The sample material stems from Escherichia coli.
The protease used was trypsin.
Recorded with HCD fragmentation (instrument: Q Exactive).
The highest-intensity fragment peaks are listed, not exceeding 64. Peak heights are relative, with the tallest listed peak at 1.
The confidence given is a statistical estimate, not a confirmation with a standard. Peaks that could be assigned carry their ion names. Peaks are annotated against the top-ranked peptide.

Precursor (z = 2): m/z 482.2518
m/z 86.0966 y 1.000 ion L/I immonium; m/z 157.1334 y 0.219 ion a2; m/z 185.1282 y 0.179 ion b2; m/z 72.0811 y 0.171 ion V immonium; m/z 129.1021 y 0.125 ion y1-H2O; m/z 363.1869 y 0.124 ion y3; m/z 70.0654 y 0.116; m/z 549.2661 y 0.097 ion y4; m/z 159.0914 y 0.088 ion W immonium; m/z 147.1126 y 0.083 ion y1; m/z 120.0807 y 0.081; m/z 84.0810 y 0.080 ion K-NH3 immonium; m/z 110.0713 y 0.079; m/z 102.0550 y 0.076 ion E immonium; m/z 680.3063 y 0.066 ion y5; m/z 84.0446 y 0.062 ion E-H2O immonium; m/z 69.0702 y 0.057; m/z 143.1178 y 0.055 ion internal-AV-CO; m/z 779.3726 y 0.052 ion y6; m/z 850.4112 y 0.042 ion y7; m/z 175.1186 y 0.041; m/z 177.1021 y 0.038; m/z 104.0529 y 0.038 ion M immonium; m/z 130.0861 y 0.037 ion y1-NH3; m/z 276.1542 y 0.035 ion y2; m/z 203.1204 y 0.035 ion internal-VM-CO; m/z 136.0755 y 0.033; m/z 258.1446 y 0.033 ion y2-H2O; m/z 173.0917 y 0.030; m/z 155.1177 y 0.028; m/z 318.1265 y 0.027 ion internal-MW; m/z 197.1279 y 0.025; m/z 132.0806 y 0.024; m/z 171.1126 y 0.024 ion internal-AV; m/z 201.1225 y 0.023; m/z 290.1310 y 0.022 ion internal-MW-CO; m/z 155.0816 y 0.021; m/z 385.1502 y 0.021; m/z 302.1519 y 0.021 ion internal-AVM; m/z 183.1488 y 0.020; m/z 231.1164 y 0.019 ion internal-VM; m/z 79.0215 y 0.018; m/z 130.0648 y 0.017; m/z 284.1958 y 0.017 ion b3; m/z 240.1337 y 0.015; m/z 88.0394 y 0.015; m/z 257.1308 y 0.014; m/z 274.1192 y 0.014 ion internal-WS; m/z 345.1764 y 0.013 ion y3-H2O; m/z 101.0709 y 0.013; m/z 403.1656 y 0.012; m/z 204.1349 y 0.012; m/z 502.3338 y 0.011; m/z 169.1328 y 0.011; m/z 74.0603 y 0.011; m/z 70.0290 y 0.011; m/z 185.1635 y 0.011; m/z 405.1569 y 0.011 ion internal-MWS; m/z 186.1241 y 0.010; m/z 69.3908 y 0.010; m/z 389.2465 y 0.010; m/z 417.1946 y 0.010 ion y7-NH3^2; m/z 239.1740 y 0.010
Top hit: IAVMWSEK
Est. probability: 0.99
Could also be: none close
Modified residues: none; Formula: C44H70N10O12S; Precursor mass error: -0.5 ppm; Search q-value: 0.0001; Observed mass: 962.489 Da; Order taken from the database: none